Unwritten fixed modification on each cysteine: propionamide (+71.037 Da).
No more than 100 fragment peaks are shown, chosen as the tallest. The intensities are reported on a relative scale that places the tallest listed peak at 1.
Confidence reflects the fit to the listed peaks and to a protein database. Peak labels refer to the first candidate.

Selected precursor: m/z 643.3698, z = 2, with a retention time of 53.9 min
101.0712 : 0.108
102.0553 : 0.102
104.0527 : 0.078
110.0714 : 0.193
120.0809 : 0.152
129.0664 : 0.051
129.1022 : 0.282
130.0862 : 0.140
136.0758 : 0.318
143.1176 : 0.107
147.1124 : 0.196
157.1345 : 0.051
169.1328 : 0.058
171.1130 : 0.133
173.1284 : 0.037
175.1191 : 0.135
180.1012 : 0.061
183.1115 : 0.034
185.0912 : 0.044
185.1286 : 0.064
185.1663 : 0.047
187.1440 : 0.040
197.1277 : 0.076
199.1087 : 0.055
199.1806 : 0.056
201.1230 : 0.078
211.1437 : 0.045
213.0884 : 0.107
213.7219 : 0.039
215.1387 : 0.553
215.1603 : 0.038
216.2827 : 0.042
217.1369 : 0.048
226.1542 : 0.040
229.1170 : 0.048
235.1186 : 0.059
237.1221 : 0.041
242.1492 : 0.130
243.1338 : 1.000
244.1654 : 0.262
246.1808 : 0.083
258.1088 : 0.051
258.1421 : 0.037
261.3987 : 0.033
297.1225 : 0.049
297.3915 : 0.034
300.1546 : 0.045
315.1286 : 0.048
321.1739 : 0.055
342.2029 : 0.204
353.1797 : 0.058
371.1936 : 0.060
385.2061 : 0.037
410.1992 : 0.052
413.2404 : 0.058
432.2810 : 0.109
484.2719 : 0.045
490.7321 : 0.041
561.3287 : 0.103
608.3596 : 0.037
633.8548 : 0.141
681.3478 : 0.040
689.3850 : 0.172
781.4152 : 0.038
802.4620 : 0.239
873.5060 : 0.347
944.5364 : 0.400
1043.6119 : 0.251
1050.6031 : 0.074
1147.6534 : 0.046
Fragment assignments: 147.1124 [y1] | 246.1808 [y2] | 432.2810 [y4] | 561.3287 [y5] | 689.3850 [y6] | 802.4620 [y7] | 873.5060 [y8] | 944.5364 [y9] | 1043.6119 [y10] | 243.1338 [b2] | 342.2029 [b3] | 413.2404 [b4] | 484.2719 [b5] | 129.1022 [y1-H2O] | 130.0862 [y1-NH3] | 215.1387 [a2] | 143.1176 [int VA-CO] | 157.1345 [int AL-CO] | 171.1130 [int VA] | 185.1286 [int AL] | 201.1230 [int EV-CO] | 229.1170 [int EV] | 242.1492 [int LQ] | 258.1088 [int QE] | 300.1546 [int EVA] | 353.1797 [int LQE-H2O] | 371.1936 [int LQE] | 101.0712 [immonium Q] | 102.0553 [immonium E]
Top hit: LEVAALQESVVK
How sure: firm, 99%
Mods: none; Monoisotopic mass: 1284.7289 Da; Matched intensity: 64%; Bond coverage: 9 of 11

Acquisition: The specimen is from Bos taurus. Recorded for this sample: strain: German Holstein; material: kidney cortex and medulla; medium: total mixed ration, 15% crude protein. Digestion enzyme: trypsin. For these measurements the instrument was Q Exactive HF.